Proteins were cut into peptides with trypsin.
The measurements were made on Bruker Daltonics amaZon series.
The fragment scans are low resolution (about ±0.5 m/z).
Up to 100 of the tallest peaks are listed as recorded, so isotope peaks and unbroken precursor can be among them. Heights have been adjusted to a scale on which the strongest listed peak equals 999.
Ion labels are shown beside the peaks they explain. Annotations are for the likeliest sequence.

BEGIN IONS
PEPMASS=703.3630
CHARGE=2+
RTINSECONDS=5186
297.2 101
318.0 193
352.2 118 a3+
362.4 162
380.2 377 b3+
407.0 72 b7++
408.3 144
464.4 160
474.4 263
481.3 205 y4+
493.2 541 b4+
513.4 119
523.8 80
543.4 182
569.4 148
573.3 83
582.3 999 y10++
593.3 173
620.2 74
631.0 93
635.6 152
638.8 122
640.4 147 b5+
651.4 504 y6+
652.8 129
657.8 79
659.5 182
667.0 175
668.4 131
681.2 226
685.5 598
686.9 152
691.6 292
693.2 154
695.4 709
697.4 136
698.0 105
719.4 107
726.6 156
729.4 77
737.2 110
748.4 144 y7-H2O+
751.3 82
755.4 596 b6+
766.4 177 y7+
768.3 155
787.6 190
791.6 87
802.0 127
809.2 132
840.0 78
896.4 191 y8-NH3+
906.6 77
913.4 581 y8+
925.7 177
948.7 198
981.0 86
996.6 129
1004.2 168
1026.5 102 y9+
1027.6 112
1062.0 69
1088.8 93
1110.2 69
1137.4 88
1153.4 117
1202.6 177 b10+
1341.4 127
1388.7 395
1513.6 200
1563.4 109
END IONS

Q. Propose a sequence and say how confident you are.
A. LEHIFDGIYNGK
Estimated confidence: very high, 99%

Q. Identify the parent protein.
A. Pyridoxal-phosphate dependent enzyme domain-containing protein (dnm_022990, A0A975GMX3), residues 43 to 54.

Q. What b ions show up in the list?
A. b3, b4, b5, b6, b7 and b10.

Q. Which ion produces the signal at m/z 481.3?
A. m/z 481.3 is y4+: the last 4 residues (YNGK), charge 1+.

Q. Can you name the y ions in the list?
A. y4, y6, y7, y8, y9 and y10.